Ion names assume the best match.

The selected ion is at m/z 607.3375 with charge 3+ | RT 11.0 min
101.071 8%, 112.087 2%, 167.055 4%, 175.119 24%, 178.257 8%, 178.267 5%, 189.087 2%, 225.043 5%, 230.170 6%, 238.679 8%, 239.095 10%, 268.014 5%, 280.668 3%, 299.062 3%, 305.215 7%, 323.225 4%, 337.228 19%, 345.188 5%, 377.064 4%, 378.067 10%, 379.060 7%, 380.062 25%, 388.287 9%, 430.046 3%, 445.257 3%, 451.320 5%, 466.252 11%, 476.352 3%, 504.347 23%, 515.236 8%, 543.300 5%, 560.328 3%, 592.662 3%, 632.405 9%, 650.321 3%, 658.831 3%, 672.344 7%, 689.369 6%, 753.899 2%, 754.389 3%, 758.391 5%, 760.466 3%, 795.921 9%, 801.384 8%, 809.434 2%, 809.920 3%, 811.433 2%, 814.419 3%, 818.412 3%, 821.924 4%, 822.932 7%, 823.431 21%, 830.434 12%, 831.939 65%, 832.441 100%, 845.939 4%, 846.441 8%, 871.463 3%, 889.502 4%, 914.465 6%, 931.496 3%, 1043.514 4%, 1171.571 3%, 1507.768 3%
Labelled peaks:
Q immonium: 101.071
R-NH3 immonium: 112.087
y1: 175.119
y4^2: 280.668
intact tag: 305.215
y5^2: 345.188
b5^2: 445.257
y7^2: 466.252
a2: 476.352
b2: 504.347
y4-NH3: 543.300
y4: 560.328
b3: 632.405
y10-NH3^2: 650.321
y10^2: 658.831
y5-NH3: 672.344
y5: 689.369
b4: 760.466
y6-NH3: 801.384
y6: 818.412
b5: 889.502
y7-NH3: 914.465
y7: 931.496
y8-NH3: 1043.514
y9-NH3: 1171.571
Candidate: K[+304.2071]AQQELEEQTRR
Probability: 0.80
Other candidates: [+304.2071]-KAQQELEEQTRR, probability 0.20
The site of the modification is ambiguous.
Observed mass: 1818.991 Da

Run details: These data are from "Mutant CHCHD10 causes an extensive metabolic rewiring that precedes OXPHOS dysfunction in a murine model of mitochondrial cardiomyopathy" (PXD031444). Sample organism: Mus musculus. Conditions of this sample: material: heart. The peptides come from proteins digested with trypsin. Fragmentation: HCD; instrument: Orbitrap Fusion Lumos.